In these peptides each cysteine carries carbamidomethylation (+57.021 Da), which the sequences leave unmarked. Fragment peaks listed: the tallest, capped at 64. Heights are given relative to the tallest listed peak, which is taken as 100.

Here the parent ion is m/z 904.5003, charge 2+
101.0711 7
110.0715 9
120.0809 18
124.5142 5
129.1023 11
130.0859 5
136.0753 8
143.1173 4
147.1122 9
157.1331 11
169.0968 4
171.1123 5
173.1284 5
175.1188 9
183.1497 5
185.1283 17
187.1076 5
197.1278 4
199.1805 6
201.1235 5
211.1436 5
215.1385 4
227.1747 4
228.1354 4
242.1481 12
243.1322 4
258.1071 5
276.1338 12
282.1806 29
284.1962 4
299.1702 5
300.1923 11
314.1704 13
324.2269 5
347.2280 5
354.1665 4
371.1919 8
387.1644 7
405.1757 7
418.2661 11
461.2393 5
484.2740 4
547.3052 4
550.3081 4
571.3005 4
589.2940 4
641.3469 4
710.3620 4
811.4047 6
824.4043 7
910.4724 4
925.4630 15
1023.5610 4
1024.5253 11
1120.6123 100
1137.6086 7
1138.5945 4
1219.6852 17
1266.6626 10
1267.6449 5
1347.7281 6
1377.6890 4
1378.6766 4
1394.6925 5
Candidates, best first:
#1 ALEFQVPLVFNEVFR 0.90
Modifications: none | Calculated monoisotopic mass: 1806.9669 Da | Explained intensity: 43% | Cleavages seen: 9 of 14 | Protein: Protein WWC3 (WWC3, Q9ULE0) | Residues: 783-797 | Order taken from the database: A1-L2, F10-F14
What each peak is: y(1) 175.1188 | y(6) 811.4047 | y(7) 910.4724 | y(8) 1023.5610 | y(9) 1120.6123 | y(10) 1219.6852 | y(11) 1347.7281 | b(2) 185.1283 | b(3) 314.1704 | b(4) 461.2393 | b(5) 589.2940 | a(2) 157.1331 | int. EFQ-H2O 387.1644 | int. EFQ 405.1757 | Imm-Q 101.0711 | Imm-F 120.0809
Likely co-fragmented peptide: VSIIQELVTNYEASLK/2 at m/z 904.00, with y(1) 147.1122 | b(2) 187.1076 | b(3) 300.1923 | y(3) 347.2280 | y(4) 418.2661 | y(5) 547.3052 | y(8) 925.4630 | y(9) 1024.5253 | y(10) 1137.6086 | y(11) 1266.6626

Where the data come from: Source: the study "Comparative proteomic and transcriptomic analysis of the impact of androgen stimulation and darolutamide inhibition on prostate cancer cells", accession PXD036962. Sample origin: Homo sapiens. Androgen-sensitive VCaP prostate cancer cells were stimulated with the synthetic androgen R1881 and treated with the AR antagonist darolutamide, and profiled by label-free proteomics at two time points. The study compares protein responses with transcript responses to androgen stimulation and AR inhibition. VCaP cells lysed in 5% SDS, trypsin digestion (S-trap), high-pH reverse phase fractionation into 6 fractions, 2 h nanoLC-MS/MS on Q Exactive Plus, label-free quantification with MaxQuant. Experimental condition: strain: VCaP; material: prostate cancer cell line. The digest was prepared with trypsin. Spectra from Q Exactive Plus, fragmentation method HCD.